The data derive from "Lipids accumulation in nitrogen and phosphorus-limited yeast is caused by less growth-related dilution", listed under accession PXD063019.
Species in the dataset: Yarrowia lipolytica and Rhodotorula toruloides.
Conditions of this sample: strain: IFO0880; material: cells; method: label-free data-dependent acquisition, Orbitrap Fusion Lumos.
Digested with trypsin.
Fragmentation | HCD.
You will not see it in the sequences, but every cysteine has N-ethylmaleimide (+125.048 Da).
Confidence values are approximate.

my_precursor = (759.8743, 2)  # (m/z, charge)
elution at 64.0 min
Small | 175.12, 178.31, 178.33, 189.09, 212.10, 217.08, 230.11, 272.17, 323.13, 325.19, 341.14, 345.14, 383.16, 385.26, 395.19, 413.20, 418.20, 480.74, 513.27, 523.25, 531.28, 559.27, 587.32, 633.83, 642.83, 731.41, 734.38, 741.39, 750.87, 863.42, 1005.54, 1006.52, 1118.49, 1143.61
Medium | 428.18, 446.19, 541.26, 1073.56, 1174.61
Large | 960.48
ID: SEQTLPEFSDLPR, almost certain, 99%
Modified residues: none | Formula: C66H103N17O24 | Error: -1.4 ppm | Bond coverage: 10 of 12 | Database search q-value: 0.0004 | Order not fixed by the main ion series: S1-E2, S9-D10
Fragment matches: 175.12 y(1), 189.09 a(2), 212.10 internal QT-H2O, 217.08 b(2), 230.11 internal QT, 272.17 y(2), 345.14 b(3), 385.26 y(3), 413.20 internal SDLP, 428.18 b(4)-H2O, 446.19 b(4), 480.74 y(8)^2, 531.28 a(5), 541.26 b(5)-H2O, 559.27 b(5), 587.32 y(5), 642.83 y(11)-H2O^2, 734.38 y(6), 750.87 precursor-H2O^2, 863.42 y(7), 960.48 y(8), 1073.56 y(9), 1174.61 y(10)